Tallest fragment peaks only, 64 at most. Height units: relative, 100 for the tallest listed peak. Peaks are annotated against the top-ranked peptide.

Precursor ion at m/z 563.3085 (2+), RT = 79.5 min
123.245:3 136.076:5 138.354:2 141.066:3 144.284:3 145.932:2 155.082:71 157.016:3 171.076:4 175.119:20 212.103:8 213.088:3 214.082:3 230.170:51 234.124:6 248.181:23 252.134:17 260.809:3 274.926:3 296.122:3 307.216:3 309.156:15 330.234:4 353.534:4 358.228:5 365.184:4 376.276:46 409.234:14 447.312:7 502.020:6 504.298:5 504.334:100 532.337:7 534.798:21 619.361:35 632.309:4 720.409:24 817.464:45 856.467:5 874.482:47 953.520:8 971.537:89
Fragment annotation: y1 +K[+229.1629] = 376.276, y2 +A = 447.312, y3 +G = 504.334, y4 +D = 619.361, y5 +T = 720.409, y6 +P = 817.464, y6^2+ = 409.234, y7 +G = 874.482, y8 +P = 971.537, y9^2+ +P = 534.798, b2 +GP = 155.082, b3 +P = 252.134, b4 +G = 309.156, y7-18 = 856.467, y8-18 = 953.520, b3-18 = 234.124, tag ion = 230.170
What it could be:
* GPPGPTDGAK[+229.1629]: confident
Modifications: a TMT 6/10/11-plex tag on K10 | Chemical formula: C46[13C]4H81N12[15N]O16 | Precursor mass error: -0.4 ppm | Matched intensity: 82% | Backbone bonds with an ion: 9 of 9 | Observed mass: 1124.602 Da

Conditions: Sampled organism(s): Homo sapiens. Recorded for this sample: material: lung tissue; clinical group: never-smoker lung adenocarcinoma without EGFR or ALK alteration; extract: tryptic peptides, high-pH reversed-phase fraction, global proteome; fraction: 9. The enzyme used for digestion was trypsin. The instrument in this experiment was Q Exactive; ions were fragmented by HCD.